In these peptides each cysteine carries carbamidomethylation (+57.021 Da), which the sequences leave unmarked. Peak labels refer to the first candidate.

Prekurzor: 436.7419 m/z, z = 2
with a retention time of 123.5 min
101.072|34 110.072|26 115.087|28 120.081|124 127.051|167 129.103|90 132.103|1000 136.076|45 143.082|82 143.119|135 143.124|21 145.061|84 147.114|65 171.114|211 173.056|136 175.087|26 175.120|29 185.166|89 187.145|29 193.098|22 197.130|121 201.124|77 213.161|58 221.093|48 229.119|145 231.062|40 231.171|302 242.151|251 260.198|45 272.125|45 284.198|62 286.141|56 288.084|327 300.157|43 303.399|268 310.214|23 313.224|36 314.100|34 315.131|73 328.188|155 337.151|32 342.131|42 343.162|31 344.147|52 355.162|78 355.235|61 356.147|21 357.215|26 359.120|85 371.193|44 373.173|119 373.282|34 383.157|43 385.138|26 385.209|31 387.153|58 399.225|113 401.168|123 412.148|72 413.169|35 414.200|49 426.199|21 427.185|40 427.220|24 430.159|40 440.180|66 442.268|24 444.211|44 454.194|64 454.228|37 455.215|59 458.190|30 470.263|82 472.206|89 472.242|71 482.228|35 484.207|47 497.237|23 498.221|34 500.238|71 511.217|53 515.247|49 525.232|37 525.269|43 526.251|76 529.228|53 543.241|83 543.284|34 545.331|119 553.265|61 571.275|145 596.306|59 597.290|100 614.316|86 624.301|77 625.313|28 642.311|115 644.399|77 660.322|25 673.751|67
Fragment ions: 132.103 [y1 +L], 231.171 [y2 +V], 173.056 [b2 +GD], 288.084 [b3 +D], 401.168 [b4 +L], 500.238 [b5 +V], 571.275 [b6 +A], 642.311 [b7 +A], 213.161 [y2-18], 284.198 [y3-18], 355.235 [y4-18], 383.157 [b4-18], 482.228 [b5-18], 553.265 [b6-18], 624.301 [b7-18], 145.061 [a2], 373.173 [a4], 472.242 [a5], 614.316 [a7], 242.151 [internal VAA], 328.188 [internal DLV], 344.147 [internal DDL], 399.225 [internal DLVA]
Candidate: GDDLVAAVL, near certain
PTMs: none
Calculated mass: 871.4651 Da
Bond coverage: 7 of 8
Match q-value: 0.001
Taxon: Drosophila melanogaster
Residues the ladder does not order: G1-D2

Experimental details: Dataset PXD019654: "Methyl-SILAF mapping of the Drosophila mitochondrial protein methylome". Organism(s): Drosophila melanogaster. The protease here was trypsin. Fragmentation: HCD.